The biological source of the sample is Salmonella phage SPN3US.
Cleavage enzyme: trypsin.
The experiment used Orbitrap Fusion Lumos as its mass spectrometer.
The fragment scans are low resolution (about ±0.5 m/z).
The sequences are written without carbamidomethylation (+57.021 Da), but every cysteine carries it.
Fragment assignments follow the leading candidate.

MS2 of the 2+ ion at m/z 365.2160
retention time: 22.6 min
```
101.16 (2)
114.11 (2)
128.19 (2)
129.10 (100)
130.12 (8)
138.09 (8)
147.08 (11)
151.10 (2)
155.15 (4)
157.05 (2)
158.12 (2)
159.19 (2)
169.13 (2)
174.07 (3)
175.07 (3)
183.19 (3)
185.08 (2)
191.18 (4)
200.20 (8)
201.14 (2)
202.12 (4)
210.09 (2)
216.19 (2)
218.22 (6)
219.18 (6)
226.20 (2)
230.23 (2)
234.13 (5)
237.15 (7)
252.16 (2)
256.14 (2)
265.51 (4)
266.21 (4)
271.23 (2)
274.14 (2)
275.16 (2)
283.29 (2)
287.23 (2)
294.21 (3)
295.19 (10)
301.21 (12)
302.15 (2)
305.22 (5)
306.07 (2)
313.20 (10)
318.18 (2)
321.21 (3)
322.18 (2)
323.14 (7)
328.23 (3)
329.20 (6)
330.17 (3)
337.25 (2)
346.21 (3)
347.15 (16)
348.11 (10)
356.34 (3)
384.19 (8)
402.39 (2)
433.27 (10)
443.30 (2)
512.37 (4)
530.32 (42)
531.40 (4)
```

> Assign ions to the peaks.
129.10 y1-H2O, 147.08 y1, 183.19 b2-NH3, 218.22 y2, 328.23 y3-H2O, 329.20 y3-NH3, 346.21 y3, 384.19 b4, 433.27 y4, 530.32 y5, 531.40 y5 iso1

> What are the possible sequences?
AKPSQAK (prob. 90%); KAQPTGK (prob. 5%)

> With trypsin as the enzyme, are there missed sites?
No.

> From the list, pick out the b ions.
b4.

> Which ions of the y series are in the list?
y1, y2, y3, y4 and y5.